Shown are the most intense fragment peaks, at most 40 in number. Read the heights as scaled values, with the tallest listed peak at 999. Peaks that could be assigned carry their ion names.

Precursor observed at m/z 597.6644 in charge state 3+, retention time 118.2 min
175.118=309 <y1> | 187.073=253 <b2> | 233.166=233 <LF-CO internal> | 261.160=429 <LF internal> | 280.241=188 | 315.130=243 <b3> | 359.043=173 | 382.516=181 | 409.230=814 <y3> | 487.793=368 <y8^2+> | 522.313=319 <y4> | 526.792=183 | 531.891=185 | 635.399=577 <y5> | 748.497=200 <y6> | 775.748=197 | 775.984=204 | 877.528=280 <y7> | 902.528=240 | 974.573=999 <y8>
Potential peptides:
1. GEQLFLEPELIIPHR, 99%
Molecular formula: C83H131N21O23
Precursor error: -0.7 ppm
Intensity explained: 76%
Organism: Mus musculus

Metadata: Organism(s): Mus musculus. The proteins underwent trypsin digestion. Peptides were fragmented with HCD and the spectra were recorded on Orbitrap Exploris 480.